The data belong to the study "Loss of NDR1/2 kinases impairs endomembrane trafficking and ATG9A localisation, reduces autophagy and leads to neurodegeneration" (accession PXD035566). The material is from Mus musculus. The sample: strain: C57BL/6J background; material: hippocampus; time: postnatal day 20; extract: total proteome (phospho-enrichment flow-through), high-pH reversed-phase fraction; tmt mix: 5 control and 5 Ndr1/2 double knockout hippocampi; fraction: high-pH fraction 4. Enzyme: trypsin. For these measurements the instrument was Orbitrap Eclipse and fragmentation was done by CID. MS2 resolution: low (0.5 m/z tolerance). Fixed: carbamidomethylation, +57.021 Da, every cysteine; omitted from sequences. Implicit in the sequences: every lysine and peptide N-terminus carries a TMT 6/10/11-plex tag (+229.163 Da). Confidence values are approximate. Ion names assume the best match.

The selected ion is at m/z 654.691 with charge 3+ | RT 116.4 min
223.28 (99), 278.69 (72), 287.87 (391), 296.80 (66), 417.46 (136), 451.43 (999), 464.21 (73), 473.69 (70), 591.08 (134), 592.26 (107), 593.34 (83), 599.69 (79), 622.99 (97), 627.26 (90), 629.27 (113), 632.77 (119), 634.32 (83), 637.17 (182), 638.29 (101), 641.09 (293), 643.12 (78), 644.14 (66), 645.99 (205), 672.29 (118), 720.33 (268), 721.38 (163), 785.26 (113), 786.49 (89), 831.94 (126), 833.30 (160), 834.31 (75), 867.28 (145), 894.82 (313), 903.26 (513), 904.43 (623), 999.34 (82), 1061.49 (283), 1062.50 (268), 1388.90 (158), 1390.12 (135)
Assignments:
223.28	y3^2 +NRR
287.87	y4^2 +E
451.43	y7^2 +VLD
464.21	b2 +AY
296.80	b3^2 +Q
720.33	b4 +Q
833.30	b5 +I
473.69	b6^2 +L
1061.49	b7 +D
637.17	b9^2 +VL
894.82	b13^2
278.69	y4-H2O^2
672.29	y5-NH3
785.26	y6-NH3
721.38	b4 isotope
834.31	b5 isotope
Likeliest peptide: AYQQILDVLDENRR, secure
Modifications: only the fixed ones
Molecular formula: C82[13C]4H141N24[15N]O27
Calculated mass: 1961.0533 Da
Bond coverage: 10 of 13
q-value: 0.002
Protein: Mitochondrial fission factor (Mff, Q6PCP5)
Taxon: Mus musculus
Order not shown by the fragments: A1-Y2, V8-L9, N12-R13